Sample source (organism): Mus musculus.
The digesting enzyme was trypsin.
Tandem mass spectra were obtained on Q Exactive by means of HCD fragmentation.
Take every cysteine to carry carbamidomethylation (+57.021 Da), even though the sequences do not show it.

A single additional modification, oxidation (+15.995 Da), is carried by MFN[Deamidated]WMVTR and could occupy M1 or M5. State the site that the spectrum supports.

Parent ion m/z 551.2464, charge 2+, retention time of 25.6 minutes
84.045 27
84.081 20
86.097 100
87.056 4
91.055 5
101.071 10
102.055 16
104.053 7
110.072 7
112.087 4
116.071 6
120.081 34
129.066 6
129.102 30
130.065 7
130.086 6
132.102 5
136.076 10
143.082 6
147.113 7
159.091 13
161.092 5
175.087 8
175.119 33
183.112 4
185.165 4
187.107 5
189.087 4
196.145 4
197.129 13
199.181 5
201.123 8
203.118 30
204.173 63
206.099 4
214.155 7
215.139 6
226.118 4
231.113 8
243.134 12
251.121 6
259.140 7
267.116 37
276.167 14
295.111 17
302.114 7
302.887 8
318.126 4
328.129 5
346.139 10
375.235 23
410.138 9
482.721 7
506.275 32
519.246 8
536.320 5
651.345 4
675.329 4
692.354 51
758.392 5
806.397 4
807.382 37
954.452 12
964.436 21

The answer is M1, corresponding to M[Oxidation]FN[Deamidated]WMVTR. ion(s): y(4) at 506.275, y(5) at 692.354 and y(6) at 807.382 | fits: M1 | does not fit: M5.

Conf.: near certain
Fragment annotation: Imm-M = 104.05; Imm-R-NH3 = 112.09; Imm-F = 120.08; Imm-W = 159.09; y(1) = 175.12; b(2)-CH4SO = 231.11; y(2)-NH3 = 259.14; a(2) = 267.12; y(2) = 276.17; b(2) = 295.11; b(3)-CH4SO = 346.14; y(3) = 375.24; b(3) = 410.14; y(4) = 506.28; p-CH4SO^2+ = 519.25; y(5)-NH3 = 675.33; y(5) = 692.35; y(6) = 807.38; y(7) = 954.45